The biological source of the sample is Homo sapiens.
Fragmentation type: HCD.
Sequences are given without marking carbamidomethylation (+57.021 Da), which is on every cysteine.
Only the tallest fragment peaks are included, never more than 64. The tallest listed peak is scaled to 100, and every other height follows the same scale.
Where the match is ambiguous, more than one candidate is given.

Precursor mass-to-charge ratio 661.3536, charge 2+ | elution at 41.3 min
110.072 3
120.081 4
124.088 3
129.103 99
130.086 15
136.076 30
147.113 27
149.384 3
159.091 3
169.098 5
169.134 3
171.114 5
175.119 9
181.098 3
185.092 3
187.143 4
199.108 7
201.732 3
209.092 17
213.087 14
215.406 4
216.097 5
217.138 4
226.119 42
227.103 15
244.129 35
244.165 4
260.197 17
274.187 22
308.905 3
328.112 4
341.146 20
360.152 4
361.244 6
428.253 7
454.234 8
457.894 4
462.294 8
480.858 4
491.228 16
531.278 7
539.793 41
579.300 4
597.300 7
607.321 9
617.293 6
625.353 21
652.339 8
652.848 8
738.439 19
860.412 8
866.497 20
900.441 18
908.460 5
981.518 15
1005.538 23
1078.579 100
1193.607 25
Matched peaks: {"y1 +K": 147.113, "y2 +L": 260.197, "y3 +T": 361.244, "y4 +T": 462.294, "y5 +Y": 625.353, "y6 +L": 738.439, "y7 +Q": 866.497, "y8 +D": 981.518, "y9 +P": 1078.579, "y9^2": 539.793, "y10 +D": 1193.607, "y10^2": 597.300, "b2 +KD": 244.129, "b7": 860.412, "y1-H2O": 129.103, "y1-NH3": 130.086, "y9-NH3^2": 531.278, "b2-H2O": 226.119, "b2-NH3": 227.103, "b10-H2O^2": 579.300, "precursor-NH3^2": 652.848, "int DP-CO": 185.092, "int DP": 213.087, "int DPD": 328.112, "int PDQ": 341.146, "int PDQLY": 617.293, "immonium Y": 136.076}
Candidate: KDPDQLYTTLK (0.99)
Mods: none
Monoisotopic mass: 1320.6925 Da
Precursor error: +0.1 ppm
Explained intensity: 74%
Species: Homo sapiens
Precursor neutral mass: 1320.693 Da
Stretches of unproven order: none